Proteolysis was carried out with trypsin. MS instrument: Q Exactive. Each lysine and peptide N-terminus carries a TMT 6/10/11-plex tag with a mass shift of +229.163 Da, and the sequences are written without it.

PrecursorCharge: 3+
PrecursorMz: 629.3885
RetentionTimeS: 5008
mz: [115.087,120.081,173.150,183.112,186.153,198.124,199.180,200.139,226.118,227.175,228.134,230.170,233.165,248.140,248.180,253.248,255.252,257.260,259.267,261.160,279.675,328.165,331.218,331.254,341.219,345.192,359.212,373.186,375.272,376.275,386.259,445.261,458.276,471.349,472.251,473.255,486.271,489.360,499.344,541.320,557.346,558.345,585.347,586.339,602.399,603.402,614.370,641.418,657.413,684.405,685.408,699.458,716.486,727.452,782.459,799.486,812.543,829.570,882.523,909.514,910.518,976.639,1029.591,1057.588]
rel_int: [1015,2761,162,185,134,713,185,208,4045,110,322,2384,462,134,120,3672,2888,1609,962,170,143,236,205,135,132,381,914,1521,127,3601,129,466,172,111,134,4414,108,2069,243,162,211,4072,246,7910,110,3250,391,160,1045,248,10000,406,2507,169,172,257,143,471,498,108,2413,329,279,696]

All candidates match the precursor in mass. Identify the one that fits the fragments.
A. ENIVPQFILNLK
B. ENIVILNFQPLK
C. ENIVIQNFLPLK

ENIVPQFILNLK, option A.

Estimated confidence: 99%
Identified fragments:
ion	m/z
F immonium	120.081
internal PQ-CO	198.124
internal IL-CO	199.180
internal NI-CO	200.139
internal PQ	226.118
internal IL	227.175
internal NI	228.134
whole tag	230.170
internal FI-CO	233.165
internal FI	261.160
a1	331.218
internal ILN	341.219
b1	359.212
internal PQF	373.186
y1	376.275
a2	445.261
y2-H2O	471.349
b2	473.255
internal PQFI	486.271
y2	489.360
a3	558.345
b3	586.339
y3	603.402
a4	657.413
b4	685.408
y4-NH3	699.458
y4	716.486
b5	782.459
y5-NH3	812.543
y5	829.570
a6	882.523
b6	910.518
y6	976.639
a7	1029.591
b7	1057.588